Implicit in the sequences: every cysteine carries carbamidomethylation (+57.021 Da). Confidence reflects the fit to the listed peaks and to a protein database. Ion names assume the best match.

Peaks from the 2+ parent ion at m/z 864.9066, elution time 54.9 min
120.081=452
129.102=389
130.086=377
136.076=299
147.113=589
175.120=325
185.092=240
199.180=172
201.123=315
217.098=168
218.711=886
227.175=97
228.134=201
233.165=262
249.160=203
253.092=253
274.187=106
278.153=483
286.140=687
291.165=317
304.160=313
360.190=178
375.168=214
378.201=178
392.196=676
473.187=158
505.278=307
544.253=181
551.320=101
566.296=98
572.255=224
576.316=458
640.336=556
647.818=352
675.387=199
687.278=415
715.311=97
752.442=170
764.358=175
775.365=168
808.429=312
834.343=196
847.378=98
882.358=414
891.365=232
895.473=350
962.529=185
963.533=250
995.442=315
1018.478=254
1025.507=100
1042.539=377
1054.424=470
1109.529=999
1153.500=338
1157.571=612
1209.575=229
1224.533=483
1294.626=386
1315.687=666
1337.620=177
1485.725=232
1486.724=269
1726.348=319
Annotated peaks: y1 +K at 147.113; y2 +M at 278.153; y3 +N at 392.196; y4 +L at 505.278; y5 +A at 576.316; y6 +V at 675.387; y8 +GY at 895.473; y9 +F at 1042.539; y10 +D at 1157.571; y11 +H at 1294.626; y11^2 at 647.818; b5 at 572.255; b6 +D at 687.278; b7 +F at 834.343; b8 +G at 891.365; b9 +Y at 1054.424; b10 +V at 1153.500; b11 +A at 1224.533; b12 +L at 1337.620; y1-H2O at 129.102; y1-NH3 at 130.086; y3-NH3 at 375.168; y9-NH3 at 1025.507; b2-H2O at 185.092; b3-H2O at 286.140; a5 at 544.253; int. LN at 228.134; int. HD at 253.092; Imm-F at 120.081; Imm-Y at 136.076
Best hit: TTTMHDFGYVALNMK, 99%
Calculated monoisotopic mass: 1727.8011 Da
Bonds covered: 11 of 14
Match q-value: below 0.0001
Species: Drosophila melanogaster
Precursor neutral mass: 1727.799 Da
Order taken from the database: T1-M4

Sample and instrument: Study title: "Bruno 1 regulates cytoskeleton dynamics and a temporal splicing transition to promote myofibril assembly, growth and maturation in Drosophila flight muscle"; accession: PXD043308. Sample organism: Drosophila melanogaster. Recorded for this sample: material: flight muscle. Proteins were cut into peptides with trypsin. The measurements used Q Exactive HF as the mass spectrometer and HCD for fragmentation.